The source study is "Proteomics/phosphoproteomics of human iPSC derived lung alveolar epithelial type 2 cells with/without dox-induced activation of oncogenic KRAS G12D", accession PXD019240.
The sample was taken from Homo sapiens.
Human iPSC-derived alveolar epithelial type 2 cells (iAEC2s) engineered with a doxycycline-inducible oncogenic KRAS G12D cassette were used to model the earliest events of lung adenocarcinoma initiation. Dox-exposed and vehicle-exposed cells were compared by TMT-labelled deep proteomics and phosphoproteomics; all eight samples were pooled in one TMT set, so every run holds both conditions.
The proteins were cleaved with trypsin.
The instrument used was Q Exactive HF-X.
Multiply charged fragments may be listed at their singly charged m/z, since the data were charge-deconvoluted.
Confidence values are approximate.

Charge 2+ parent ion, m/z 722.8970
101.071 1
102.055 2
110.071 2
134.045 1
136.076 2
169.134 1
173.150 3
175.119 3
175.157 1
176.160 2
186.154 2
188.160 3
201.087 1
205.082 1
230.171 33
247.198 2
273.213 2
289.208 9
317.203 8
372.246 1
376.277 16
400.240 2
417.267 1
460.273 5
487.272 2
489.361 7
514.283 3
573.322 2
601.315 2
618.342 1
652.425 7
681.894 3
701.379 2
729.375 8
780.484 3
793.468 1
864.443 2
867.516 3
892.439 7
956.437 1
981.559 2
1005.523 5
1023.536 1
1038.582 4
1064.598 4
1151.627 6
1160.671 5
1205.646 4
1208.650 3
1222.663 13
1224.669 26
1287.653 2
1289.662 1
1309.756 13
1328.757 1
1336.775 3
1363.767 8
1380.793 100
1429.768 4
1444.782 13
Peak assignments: 230.171 is intact tag, 376.277 is y1, 1444.782 is p, 289.208 is a1, 317.203 is b1, 729.375 is b5-CH4SO, 489.361 is y2, 892.439 is b6-CH4SO, 652.425 is y3, 1005.523 is b7-CH4SO, 1064.598 is y7-CH4SO, 867.516 is y5, 514.283 is b3-CH4SO, 780.484 is y4, 981.559 is y6, 601.315 is b4-CH4SO, 400.240 is b2-CH4SO, 136.076 is immonium Y, 956.437 is b6, 101.071 is immonium Q
Potential peptides:
- (tmt)-SM(ox)NSQYLK(tmt) | confident
Modified residues: a TMT 6/10/11-plex tag on the N-terminus, oxidation on M2 and a TMT 6/10/11-plex tag on K8
Formula: C57[13C]8H107N13[15N]2O19S
Calculated monoisotopic mass: 1443.7797 Da
Precursor mass error: -0.2 ppm
Bond coverage: 7 of 7
Protein match: Lysosomal protective protein (CTSA, P10619)
Location: 376-383
Measured neutral mass: 1443.779 Da
Order not fixed by the main ion series: none